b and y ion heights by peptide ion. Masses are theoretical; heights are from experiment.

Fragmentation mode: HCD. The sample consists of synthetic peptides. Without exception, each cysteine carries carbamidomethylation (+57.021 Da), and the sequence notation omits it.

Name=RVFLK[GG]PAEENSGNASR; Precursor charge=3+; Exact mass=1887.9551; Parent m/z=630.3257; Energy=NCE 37
peak	mass	rel_int	assignment
1	516.329	100	b4
2	705.327	95	y7
3	834.370	88	y8
4	1131.503	80	y11
5	591.284	76	y6
6	758.467	74	b5
7	963.413	69	y9
8	504.252	56	y5
9	1034.450	41	y10
10	175.119	24	y1
11	403.245	24	b3
12	333.188	13	y3
13	447.231	13	y4
14	566.255	11	y11^2
15	262.151	9	y2
16	379.737	8	b5^2
17	463.782	8	b7^2
18	687.324	8	y12^2
19	1055.600	8	b8
20	926.557	7	b7
21	256.177	6	b2
22	528.303	4	b8^2
23	428.264	3	b6^2
24	1184.642	3	b9

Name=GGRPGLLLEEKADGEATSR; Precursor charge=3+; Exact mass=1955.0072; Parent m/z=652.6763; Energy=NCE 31
peak	mass	rel_int	assignment
1	806.364	100	y8
2	735.327	53	y7
3	620.300	48	y6
4	893.520	45	b9
5	1022.563	43	b10
6	651.394	36	b7
7	611.351	26	b12^2
8	764.478	26	b8
9	467.733	24	y9^2
10	532.254	22	y10^2
11	668.865	22	b13^2
12	934.459	18	y9
13	434.236	17	y4
14	271.151	15	b3
15	175.119	13	y1
16	843.439	13	y16^2
17	538.310	12	b6
18	1063.501	12	y10
19	1192.544	7	y11
20	447.264	6	b9^2
21	382.742	5	b8^2
22	563.278	5	y5
23	596.776	5	y11^2
24	326.200	4	b7^2
25	363.199	4	y3
26	511.785	4	b10^2
27	709.860	4	y13^2
28	761.897	4	b15^2
29	1150.658	4	b11
30	262.151	3	y2
31	282.143	2	y5^2
32	794.912	2	y15^2
33	797.415	2	b16^2

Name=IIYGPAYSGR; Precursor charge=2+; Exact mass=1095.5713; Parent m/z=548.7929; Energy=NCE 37
peak	mass	rel_int	assignment
1	870.410	100	y8
2	707.347	51	y7
3	227.175	22	b2
4	650.326	22	y6
5	325.666	18	y6^2
6	482.236	14	y4
7	553.273	12	y5
8	175.119	10	y1
9	983.495	7	y9
10	319.172	6	y3
11	354.177	3	y7^2
12	232.140	2	y2
13	447.260	2	b4

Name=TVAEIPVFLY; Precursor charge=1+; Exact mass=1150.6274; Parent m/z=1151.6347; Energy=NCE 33
peak	mass	rel_int	assignment
1	401.203	100	b4
2	638.355	73	y5
3	201.123	34	b2
4	272.160	33	b3
5	442.234	16	y3
6	514.287	15	b5
7	857.477	12	b8
8	295.165	7	y2
9	710.408	6	b7

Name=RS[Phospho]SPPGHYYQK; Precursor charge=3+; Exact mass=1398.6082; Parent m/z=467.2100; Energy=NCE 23
peak	mass	rel_int	assignment
1	495.246	100	y8^2
2	627.259	23	b10^2
3	411.139	13	b3
4	147.113	11	y1
5	400.166	11	b7^2
6	481.698	11	b8^2
7	563.229	11	b9^2
8	601.298	10	y4
9	369.682	6	y5^2
10	438.235	4	y3
11	662.266	4	b6
12	446.719	3	y7^2
13	795.378	3	y6
14	275.171	2	y2
15	738.357	2	y5
16	892.431	2	y7

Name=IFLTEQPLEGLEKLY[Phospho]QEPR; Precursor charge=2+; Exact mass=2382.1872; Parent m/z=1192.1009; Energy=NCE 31
peak	mass	rel_int	assignment
1	826.408	100	y13^2
2	1651.809	85	y13
3	272.172	75	y2
4	1312.630	62	y10
5	261.160	60	b2
6	1005.483	40	y16^2
7	1013.482	23	y7
8	772.303	21	y5
9	885.387	20	y6
10	732.393	16	b6
11	1062.025	16	y17^2
12	374.244	14	b3
13	604.334	13	b5
14	175.119	11	y1

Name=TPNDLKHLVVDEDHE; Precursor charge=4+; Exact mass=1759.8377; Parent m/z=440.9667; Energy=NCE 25
peak	mass	rel_int	assignment
1	553.937	100	y14^3
2	460.253	81	b8^2
3	644.216	75	y5
4	509.788	57	b9^2
5	743.284	55	y6
6	148.060	34	y1
7	428.178	27	b4
8	403.711	25	b7^2
9	529.189	22	y4
10	445.230	19	y11^3
11	285.119	17	y2
12	400.146	17	y3
13	372.146	13	y6^2
14	411.559	8	b11^3
15	199.108	7	b2
16	340.194	7	b9^3
17	781.876	6	y13^2
18	842.353	6	y7
19	616.835	5	b11^2
20	322.612	4	y5^2
21	521.586	4	y13^3
22	559.322	4	b10^2
23	724.854	4	y12^2
24	307.171	3	b8^3
25	541.262	3	b5
26	610.799	3	y10^2
27	373.217	2	b10^3
28	667.341	2	y11^2
29	669.357	2	b6
30	313.151	1	b3
31	919.500	1	b8
32	955.437	1	y8

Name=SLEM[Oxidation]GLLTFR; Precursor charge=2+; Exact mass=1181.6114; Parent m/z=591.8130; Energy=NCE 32
peak	mass	rel_int	assignment
1	706.425	100	y6
2	536.319	72	y4
3	423.235	55	y3
4	201.123	52	b2
5	853.460	43	y7
6	982.503	42	y8
7	330.166	20	b3
8	322.187	19	y2
9	649.403	15	y5
10	175.119	13	y1
11	427.234	5	y7^2
12	477.201	4	b4
13	491.755	3	y8^2
14	534.223	3	b5
15	548.297	2	y9^2
16	647.307	2	b6

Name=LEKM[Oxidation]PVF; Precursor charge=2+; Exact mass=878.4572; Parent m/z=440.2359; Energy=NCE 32
peak	mass	rel_int	assignment
1	166.086	100	y1
2	518.264	84	b4
3	637.338	58	y5
4	243.134	52	b2
5	362.207	42	y3
6	371.229	36	b3
7	766.380	33	y6
8	308.162	22	b5^2
9	615.317	20	b5
10	714.385	20	b6
11	509.243	19	y4
12	259.636	15	b4^2
13	265.155	9	y2
14	357.696	6	b6^2

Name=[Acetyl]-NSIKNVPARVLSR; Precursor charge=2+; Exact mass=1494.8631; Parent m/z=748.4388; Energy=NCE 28
peak	mass	rel_int	assignment
1	175.119	100	y1
2	244.093	78	b2
3	798.494	69	y7
4	698.383	52	b6
5	670.412	50	y12^2
6	357.177	35	b3
7	599.315	35	b5
8	570.354	31	y10^2
9	626.896	30	y11^2
10	1321.759	30	b12
11	1011.606	27	y9
12	474.303	19	y4
13	262.151	16	y2
14	485.272	13	b4
15	897.563	12	y8
16	1139.701	11	y10
17	449.285	9	y8^2
18	375.235	8	y3
19	1234.727	8	b11
20	506.307	7	y9^2
21	561.325	6	b10^2

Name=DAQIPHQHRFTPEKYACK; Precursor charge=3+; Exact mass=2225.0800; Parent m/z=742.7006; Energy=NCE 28
peak	mass	rel_int	assignment
1	899.944	100	y14^2
2	315.130	34	b3
3	956.486	9	y15^2
4	187.071	7	b2
5	147.113	6	y1
6	307.143	6	y2
7	428.214	5	b4
8	718.859	4	y11^2
9	782.888	4	y12^2
10	851.418	4	y13^2
11	666.334	3	b11^2
12	669.339	3	y5
13	895.434	3	y7
14	1020.515	3	y16^2
15	378.181	2	y3
16	541.244	2	y4
17	650.329	2	y10^2
18	960.479	2	b16^2
19	525.267	1	b5

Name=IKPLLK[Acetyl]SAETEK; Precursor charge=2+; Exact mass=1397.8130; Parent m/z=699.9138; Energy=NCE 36
peak	mass	rel_int	assignment
1	1157.641	100	y10
2	947.504	68	y8
3	579.324	62	y10^2
4	664.315	53	y6
5	834.420	48	y7
6	1060.589	29	y9
7	377.203	17	y3
8	577.283	16	y5
9	643.372	15	y11^2
10	147.113	14	y1
11	242.186	11	b2
12	474.256	9	y8^2
13	506.246	8	y4
14	276.155	6	y2
15	339.239	4	b3
16	452.323	2	b4
17	530.798	2	y9^2